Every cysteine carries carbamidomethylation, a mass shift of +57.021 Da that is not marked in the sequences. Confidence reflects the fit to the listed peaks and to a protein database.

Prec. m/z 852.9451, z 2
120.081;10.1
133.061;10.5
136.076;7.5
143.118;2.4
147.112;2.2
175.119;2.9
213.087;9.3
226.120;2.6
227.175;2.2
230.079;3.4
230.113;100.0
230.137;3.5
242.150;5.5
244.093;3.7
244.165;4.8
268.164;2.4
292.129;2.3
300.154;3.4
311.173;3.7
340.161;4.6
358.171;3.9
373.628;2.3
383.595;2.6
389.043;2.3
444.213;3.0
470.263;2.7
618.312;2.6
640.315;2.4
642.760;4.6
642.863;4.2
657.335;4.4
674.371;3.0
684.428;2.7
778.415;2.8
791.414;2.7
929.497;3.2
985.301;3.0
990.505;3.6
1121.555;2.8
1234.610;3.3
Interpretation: YGLPVNFQAMLLQPN
Reliability: 0.99
PTMs: none
Chemical formula: C79H121N19O21S
Intensity explained: 71%
Bonds covered: 6 of 14
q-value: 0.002
Protein's organism: Mus musculus
Neutral mass: 1703.876 Da
Peptide ends: one end was not made by the enzyme
Order taken from the database: Y1-F7, Q8-A9
Annotation:
  133.06 y1
  230.11 y2
  358.17 y3
  791.41 b7
  990.51 b9
  1121.56 b10
  213.09 y2-17
  340.16 y3-18
  226.12 int(QP)
  227.18 int(LL)
  242.15 int(LQ)
  268.16 int(GLP)
  311.17 int(PVN)
  657.34 int(PVNFQA)
  120.08 F immonium
  136.08 Y immonium

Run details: Biological source: Mus musculus. The proteins underwent trypsin digestion. MS2 spectra: HCD, acquired on Q Exactive.